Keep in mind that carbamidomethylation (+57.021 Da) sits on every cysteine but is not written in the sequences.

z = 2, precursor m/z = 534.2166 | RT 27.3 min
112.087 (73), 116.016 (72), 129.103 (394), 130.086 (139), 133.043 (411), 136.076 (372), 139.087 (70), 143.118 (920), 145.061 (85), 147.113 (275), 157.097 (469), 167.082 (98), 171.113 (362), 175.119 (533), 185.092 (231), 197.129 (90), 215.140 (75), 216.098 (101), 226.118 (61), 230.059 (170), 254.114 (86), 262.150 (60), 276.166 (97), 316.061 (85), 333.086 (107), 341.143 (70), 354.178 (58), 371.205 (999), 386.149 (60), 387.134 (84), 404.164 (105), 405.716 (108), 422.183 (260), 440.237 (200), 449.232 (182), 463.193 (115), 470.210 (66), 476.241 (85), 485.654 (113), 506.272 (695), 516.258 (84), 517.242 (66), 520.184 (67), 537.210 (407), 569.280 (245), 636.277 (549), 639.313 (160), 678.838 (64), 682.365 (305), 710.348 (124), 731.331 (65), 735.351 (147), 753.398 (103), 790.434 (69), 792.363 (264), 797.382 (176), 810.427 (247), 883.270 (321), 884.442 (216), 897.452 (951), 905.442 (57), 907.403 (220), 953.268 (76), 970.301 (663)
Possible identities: {"CN[Deamidated]GVVDCSR": 0.99}
Modifications: deamidation on N2; Elemental formula: C39H66N14O17S2; Theoretical neutral mass: 1066.4172 Da; Intensity explained: 23%; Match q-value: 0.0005; Observed mass: 1066.419 Da
Annotated peaks:
- 112.087: R-17 immonium
- 133.043: a1
- 175.119: y1
- 262.150: y2
- 316.061: b3-17
- 333.086: b3
- 404.164: y3-18
- 422.183: y3
- 520.184: y4-17
- 537.210: y4
- 636.277: y5
- 735.351: y6
- 792.363: y7
- 907.403: y8

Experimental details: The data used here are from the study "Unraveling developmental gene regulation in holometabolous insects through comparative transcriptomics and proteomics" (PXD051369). This sample is of Bombyx mori origin. The sample: material: whole animal; time: egg, freshly laid (white); stage: egg. Enzymatic digestion was performed using trypsin. Instrument: Orbitrap Exploris 480; fragmentation: HCD.